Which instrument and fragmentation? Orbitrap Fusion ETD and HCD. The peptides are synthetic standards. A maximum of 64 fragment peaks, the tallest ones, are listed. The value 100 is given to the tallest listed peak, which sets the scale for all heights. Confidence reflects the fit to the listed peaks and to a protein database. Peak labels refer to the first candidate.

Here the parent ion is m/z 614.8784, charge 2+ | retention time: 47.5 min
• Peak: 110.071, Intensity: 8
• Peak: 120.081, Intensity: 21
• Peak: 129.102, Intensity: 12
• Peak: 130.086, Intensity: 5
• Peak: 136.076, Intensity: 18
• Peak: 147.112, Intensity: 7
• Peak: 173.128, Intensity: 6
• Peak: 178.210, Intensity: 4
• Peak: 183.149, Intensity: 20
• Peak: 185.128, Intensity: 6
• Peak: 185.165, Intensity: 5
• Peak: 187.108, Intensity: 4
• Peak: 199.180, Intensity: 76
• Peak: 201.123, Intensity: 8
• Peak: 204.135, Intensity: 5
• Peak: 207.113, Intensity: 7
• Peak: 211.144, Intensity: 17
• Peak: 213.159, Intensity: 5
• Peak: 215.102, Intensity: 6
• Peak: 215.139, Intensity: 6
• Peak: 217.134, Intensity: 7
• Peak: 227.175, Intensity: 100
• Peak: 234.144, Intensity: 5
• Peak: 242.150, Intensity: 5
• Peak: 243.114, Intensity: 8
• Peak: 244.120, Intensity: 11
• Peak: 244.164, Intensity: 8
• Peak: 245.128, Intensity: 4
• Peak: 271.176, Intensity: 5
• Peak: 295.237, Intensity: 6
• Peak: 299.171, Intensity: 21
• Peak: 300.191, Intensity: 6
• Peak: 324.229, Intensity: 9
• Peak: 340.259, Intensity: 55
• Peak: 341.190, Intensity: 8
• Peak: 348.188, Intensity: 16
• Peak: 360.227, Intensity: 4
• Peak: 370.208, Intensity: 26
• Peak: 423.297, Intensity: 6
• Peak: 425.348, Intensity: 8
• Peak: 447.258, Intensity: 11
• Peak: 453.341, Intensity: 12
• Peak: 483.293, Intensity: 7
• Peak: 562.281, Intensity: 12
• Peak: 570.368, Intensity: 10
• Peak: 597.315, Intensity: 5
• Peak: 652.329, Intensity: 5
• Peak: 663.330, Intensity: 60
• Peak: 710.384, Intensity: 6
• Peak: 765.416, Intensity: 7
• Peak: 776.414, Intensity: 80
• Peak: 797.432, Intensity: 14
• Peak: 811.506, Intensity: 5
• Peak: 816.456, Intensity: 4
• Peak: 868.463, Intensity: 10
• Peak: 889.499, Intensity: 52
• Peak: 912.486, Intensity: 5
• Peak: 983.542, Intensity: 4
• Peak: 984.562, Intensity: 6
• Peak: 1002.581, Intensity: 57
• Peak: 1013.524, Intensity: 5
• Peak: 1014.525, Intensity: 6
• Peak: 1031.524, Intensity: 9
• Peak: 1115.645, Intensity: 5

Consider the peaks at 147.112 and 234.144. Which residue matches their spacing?
Between the peaks lies a gap of 87.032, matching serine (S), for which the residue mass is 87.032.

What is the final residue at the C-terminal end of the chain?
It is lysine (K).

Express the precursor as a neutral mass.
Using (m/z − 1.00728) × 2, the mass is 1227.742 Da.

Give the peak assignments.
{"b2": 227.175, "y7": 776.414, "a2": 199.180, "y6": 663.330, "y9": 1002.581, "b3": 340.259, "y8": 889.499, "y3": 348.188, "b4": 453.341, "y5": 562.281, "y1-H2O": 129.102, "y4": 447.258, "a4": 425.348, "y1": 147.112, "internal DV": 215.102, "y9-H2O": 984.562, "internal LT": 215.139, "y1-NH3": 130.086, "y2": 234.144, "internal DV-CO": 187.108}

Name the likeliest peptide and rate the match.
  LLLLLTDVNSK, probability 0.99